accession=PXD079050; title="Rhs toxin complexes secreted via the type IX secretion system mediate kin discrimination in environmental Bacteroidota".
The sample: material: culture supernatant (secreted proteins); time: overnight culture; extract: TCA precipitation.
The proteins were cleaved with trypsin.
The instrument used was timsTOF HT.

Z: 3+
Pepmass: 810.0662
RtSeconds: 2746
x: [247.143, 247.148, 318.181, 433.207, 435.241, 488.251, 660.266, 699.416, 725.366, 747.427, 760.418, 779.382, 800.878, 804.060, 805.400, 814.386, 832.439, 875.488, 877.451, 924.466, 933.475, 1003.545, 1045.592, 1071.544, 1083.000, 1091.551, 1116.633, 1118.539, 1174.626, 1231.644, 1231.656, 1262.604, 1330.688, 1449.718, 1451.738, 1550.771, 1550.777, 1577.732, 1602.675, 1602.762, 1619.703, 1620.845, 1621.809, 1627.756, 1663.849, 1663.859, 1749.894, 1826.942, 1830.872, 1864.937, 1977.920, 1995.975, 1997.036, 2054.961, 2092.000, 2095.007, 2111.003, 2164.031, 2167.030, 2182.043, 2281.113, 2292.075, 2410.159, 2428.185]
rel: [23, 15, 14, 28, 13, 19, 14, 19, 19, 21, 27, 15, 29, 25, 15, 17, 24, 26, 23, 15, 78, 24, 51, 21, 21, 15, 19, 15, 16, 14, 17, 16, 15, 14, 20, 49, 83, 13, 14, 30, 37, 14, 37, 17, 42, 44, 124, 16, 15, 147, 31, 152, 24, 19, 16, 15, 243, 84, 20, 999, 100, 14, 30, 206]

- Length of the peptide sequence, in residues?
  Number of residues: 22.

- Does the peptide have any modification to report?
  None.

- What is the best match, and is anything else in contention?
  FVADMNSLTSMDLKDDAEKLGK (99%)

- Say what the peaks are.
  247.14 (b2); 318.18 (b3); 433.21 (b4); 488.25 (MDLK internal); 725.37 (y13^2+); 760.42 (y7); 804.06 (precursor-H2O^3+); 832.44 (y15^2+); 924.47 (y17-NH3^2+); 1003.55 (y9); 1083.00 (y20-NH3^2+); 1116.63 (y10); 1231.66 (y11); 1449.72 (y13); 1550.77 (y14); 1663.86 (y15); 1864.94 (y17); 1995.98 (y18); 2111.00 (y19); 2164.03 (y20-H2O); 2182.04 (y20); 2281.11 (y21); 2428.19 (precursor)
Apparently also in the isolation window: STEEEGIQSITDALK, 2+, precursor 810.90. Ions: 747.43 (y7); 875.49 (y8); 1045.59 (y10); 1174.63 (y11)